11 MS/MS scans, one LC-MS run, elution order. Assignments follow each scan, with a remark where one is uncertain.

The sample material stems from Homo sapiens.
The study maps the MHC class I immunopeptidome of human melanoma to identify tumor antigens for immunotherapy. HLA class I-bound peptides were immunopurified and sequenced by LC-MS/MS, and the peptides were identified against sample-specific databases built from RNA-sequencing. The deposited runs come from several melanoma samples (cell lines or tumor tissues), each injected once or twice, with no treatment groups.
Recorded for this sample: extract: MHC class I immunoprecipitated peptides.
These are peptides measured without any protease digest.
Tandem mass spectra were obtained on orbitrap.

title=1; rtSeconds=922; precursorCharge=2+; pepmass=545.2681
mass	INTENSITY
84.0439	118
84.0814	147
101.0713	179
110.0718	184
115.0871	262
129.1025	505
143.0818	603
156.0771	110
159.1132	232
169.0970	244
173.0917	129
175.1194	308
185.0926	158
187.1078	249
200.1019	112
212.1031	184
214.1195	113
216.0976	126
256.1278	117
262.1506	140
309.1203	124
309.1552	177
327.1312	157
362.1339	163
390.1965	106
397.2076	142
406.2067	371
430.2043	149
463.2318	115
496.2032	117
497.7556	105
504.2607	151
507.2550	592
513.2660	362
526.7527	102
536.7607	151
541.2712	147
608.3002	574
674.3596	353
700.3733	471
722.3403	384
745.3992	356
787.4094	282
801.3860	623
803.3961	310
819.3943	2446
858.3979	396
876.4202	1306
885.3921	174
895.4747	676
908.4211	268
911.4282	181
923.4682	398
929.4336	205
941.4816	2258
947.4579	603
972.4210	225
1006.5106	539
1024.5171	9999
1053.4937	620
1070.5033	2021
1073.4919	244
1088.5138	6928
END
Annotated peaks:
175.12	y1 +R
262.15	y2 +S
406.21	y4 +GS
507.26	y5 +T
608.30	y6 +T
722.34	y7 +N
819.39	y8 +P
876.42	y9 +G
947.46	y10 +A
143.08	b2 +AA
214.12	b3 +A
801.39	y8-H2O
858.40	y9-H2O
430.20	y9-NH3++
929.43	y10-H2O
115.09	a2
536.76	parent-NH3++
200.10	AAG internal
First choice: AAAGPNTTGSSR, very high, 99%
Mass error: +0.5 ppm
Bonds covered: 9 of 11
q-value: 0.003
Observed mass: 1088.522 Da
Residues whose order the peaks leave open: G9-S10

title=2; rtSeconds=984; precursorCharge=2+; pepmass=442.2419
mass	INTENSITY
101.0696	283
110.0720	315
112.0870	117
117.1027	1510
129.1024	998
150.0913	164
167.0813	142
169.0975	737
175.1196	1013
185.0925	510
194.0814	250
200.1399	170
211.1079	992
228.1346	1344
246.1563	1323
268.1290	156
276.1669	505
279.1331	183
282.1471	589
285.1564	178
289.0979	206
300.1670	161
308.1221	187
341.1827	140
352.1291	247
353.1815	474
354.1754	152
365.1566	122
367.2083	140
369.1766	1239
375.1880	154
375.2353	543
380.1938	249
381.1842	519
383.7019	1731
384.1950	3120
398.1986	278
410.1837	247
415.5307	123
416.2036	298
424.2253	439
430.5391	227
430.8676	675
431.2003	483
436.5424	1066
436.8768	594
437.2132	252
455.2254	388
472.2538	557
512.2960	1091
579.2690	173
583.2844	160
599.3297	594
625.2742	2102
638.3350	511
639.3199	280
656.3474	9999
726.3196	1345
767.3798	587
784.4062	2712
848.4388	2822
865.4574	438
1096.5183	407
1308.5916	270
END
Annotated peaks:
175.12	y1 +R
276.17	y2 +T
375.24	y3 +V
512.30	y4 +H
599.33	y5 +S
300.17	y5++
656.35	y6 +G
784.41	y7 +Q
228.13	b2 +VQ
285.16	b3 +G
638.34	y6-H2O
639.32	y6-NH3
767.38	y7-NH3
383.70	y7-H2O++
384.20	y7-NH3++
211.11	b2-NH3
268.13	b3-NH3
354.18	b4-H2O
200.14	a2
101.07	immonium Q
110.07	immonium H
112.09	immonium R-NH3
First choice: VQGSHVTR, very high, 99%
Mass error: +2.4 ppm
Bonds covered: 7 of 7
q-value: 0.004
Observed mass: 882.469 Da
Residues whose order the peaks leave open: none

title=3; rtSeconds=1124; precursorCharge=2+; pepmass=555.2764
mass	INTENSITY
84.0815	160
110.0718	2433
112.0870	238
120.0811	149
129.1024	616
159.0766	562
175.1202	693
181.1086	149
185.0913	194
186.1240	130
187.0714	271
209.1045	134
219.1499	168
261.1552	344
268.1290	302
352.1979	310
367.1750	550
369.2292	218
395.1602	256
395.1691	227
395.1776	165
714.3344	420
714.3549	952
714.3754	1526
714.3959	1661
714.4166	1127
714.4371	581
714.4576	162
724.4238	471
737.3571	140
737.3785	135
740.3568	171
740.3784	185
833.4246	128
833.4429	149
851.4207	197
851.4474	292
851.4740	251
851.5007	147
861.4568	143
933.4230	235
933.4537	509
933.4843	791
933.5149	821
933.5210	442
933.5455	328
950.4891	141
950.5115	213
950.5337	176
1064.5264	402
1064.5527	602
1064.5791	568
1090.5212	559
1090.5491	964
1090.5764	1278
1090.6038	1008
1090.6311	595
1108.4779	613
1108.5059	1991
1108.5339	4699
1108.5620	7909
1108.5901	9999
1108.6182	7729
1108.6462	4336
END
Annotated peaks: none
First choice: unassigned
Observed mass: 1108.538 Da

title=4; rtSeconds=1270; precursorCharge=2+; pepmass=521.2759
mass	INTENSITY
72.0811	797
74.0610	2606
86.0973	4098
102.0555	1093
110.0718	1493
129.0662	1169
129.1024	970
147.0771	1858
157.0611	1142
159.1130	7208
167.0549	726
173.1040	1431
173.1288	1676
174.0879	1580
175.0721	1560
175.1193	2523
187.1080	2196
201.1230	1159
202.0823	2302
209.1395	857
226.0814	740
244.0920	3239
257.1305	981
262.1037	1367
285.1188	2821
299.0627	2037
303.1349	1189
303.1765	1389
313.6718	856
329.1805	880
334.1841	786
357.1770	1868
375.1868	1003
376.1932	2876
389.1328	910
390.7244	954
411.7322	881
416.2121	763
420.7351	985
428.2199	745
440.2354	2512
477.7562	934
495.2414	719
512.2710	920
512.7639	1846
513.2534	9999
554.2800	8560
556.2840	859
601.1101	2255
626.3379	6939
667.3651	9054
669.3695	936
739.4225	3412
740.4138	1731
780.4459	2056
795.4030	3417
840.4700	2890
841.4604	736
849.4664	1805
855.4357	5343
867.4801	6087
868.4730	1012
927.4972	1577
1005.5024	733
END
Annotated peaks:
175.12	y1 +R
376.19	y3 +SN
513.25	y4 +H
257.13	y4++
626.34	y5 +I
313.67	y5++
739.42	y6 +L
840.47	y7 +T
420.74	y7++
927.50	y8 +S
202.08	b2 +NS
416.21	b4 +TL
495.24	y4-H2O
411.73	y7-H2O++
285.12	b3-H2O
174.09	a2
512.27	parent-H2O++
512.76	parent-NH3++
74.06	immonium T
86.10	immonium L/I
110.07	immonium H
First choice: NSTLIHSNR, very high, 98%
Mass error: +0.9 ppm
Bonds covered: 7 of 8
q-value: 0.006
Observed mass: 1040.537 Da
Residues whose order the peaks leave open: S7-N8

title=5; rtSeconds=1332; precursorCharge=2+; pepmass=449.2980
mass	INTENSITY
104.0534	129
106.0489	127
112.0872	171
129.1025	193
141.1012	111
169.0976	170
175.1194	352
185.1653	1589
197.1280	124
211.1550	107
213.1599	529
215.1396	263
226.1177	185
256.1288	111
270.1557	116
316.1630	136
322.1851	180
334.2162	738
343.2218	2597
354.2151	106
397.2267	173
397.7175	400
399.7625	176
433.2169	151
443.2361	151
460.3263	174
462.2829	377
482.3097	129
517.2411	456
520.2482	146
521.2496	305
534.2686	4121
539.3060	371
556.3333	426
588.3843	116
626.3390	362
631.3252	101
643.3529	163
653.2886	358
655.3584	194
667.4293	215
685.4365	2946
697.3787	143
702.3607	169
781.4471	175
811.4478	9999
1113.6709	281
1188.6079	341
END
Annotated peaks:
460.33	y4
588.38	y5 +Q
685.44	y6 +P
343.22	y6++
399.76	y7++ +I
213.16	b2 +VI
129.10	y1-H2O
185.17	a2
354.22	PQK internal
482.31	PQKK internal
First choice: VIPQKKGK, moderate, 80%
Observed mass: 896.581 Da
Likely also present: RVYDPASPQRR (3+, m/z 448.91): y1 175.12, b4 534.27, y4 556.33, b5 631.33, b6 702.36, y10 1188.61

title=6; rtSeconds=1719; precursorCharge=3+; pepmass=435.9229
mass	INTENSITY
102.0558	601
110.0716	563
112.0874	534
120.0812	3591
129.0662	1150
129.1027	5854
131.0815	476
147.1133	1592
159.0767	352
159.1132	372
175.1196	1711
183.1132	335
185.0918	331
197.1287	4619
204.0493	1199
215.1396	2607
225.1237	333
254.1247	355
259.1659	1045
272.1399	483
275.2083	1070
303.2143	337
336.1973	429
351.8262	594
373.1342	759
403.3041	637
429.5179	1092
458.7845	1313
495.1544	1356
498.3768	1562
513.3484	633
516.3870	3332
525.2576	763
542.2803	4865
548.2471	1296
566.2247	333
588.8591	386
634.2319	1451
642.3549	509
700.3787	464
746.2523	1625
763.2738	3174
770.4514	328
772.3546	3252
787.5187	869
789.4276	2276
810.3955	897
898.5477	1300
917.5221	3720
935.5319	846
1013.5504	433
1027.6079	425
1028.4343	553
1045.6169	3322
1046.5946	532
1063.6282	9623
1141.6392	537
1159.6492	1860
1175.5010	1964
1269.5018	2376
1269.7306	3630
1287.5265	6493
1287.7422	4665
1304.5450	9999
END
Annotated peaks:
147.11	y1 +K
275.21	y2 +K
403.30	y3 +K
516.39	y4 +L
787.52	y6 +RD
458.78	y7++ +E
1063.63	y8 +F
588.86	y9++ +I
1159.65	b9
129.10	y1-H2O
498.38	y4-H2O
898.55	y7-H2O
1045.62	y8-H2O
1046.59	y8-NH3
225.12	b2-H2O
1013.55	b8-H2O
1141.64	b9-H2O
102.06	a1
215.14	a2
548.25	FERD internal
112.09	immonium R-NH3
120.08	immonium F
First choice: EIFERDLKKK, very high, 99%
Mass error: +1.3 ppm
Bonds covered: 8 of 9
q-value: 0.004
Observed mass: 1304.747 Da
Residues whose order the peaks leave open: R5-D6

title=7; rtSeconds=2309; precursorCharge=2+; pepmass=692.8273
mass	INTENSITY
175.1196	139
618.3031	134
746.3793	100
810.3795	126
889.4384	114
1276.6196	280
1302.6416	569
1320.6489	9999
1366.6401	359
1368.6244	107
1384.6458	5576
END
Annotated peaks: none
First choice: none found
Observed mass: 1383.640 Da

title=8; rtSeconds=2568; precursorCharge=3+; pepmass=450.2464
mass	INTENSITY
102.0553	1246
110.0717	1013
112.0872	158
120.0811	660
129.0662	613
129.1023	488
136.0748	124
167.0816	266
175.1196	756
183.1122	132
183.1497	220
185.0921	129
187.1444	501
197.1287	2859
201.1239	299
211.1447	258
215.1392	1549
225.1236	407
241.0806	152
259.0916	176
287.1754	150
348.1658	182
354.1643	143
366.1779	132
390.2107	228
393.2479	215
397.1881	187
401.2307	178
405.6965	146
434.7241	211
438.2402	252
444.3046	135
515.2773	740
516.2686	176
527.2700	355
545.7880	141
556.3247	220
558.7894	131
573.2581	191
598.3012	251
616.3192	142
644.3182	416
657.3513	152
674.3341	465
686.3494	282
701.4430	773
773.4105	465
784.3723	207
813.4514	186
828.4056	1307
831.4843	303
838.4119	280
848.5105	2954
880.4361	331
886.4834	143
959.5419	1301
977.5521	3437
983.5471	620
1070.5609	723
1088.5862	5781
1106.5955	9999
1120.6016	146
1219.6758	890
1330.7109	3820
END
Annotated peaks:
175.12	y1 +R
390.21	y3 +TN
527.27	y4 +H
674.33	y5 +F
773.41	y6 +V
886.48	y7 +L
983.55	y8 +P
1120.60	y9 +H
1219.68	y10 +V
366.18	b3 +EVH
348.17	b3-H2O
102.06	a1
201.12	a2
110.07	immonium H
112.09	immonium R-NH3
120.08	immonium F
First choice: EVHPLVFHTNR, high, 90%
Mass error: +9.3 ppm
Bonds covered: 9 of 10
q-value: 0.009
Observed mass: 1347.717 Da
Residues whose order the peaks leave open: T9-N10

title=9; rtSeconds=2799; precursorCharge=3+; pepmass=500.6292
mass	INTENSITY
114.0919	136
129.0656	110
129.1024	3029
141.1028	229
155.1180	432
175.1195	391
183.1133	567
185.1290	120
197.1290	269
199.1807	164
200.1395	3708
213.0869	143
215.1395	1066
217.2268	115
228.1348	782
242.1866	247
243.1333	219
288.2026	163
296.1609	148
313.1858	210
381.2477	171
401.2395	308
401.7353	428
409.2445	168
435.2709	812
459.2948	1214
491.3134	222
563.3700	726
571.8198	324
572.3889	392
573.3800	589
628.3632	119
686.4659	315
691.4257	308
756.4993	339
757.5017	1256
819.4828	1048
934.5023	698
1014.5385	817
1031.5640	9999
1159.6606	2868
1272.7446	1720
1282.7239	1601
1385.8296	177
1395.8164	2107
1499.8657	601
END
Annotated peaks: none
First choice: no reliable match
Observed mass: 1498.866 Da

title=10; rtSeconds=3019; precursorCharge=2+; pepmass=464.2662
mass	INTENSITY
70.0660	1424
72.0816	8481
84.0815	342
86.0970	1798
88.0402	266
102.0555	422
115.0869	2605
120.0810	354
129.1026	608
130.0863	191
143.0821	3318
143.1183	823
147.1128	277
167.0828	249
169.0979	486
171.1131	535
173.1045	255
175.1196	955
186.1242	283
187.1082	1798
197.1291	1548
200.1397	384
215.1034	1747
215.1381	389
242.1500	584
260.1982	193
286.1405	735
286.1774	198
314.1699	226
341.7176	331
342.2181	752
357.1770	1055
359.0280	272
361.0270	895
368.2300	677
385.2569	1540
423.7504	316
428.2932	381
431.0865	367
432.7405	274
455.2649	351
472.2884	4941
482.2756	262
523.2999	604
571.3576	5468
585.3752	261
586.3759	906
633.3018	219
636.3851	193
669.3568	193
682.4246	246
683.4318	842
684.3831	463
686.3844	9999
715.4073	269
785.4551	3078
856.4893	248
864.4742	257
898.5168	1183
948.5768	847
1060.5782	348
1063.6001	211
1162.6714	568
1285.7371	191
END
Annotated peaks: none
First choice: unidentified
Observed mass: 926.518 Da

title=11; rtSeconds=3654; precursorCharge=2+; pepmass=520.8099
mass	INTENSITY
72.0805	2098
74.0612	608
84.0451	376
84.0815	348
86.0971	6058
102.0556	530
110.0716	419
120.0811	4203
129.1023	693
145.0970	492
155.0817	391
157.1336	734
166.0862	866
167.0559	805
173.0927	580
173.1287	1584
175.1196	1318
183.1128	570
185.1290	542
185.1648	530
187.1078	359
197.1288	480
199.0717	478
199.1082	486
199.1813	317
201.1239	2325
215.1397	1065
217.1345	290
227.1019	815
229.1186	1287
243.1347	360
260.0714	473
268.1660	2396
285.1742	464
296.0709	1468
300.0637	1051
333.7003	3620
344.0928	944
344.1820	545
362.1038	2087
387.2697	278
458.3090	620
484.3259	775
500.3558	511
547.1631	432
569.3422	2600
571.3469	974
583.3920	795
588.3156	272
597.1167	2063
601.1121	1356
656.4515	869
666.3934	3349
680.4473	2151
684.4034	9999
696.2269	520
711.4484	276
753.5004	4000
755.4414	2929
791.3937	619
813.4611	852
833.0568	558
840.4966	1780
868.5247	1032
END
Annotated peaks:
175.12	y1 +R
484.33	y4 +VLP
711.45	y6 +NI
840.50	y7 +E
201.12	b2 +TV
183.11	b2-H2O
74.06	a1
173.13	a2
72.08	immonium V
84.05	immonium E-H2O
86.10	immonium L/I
102.06	immonium E
First choice: TVENIVLPR, low, 50%
Observed mass: 1039.605 Da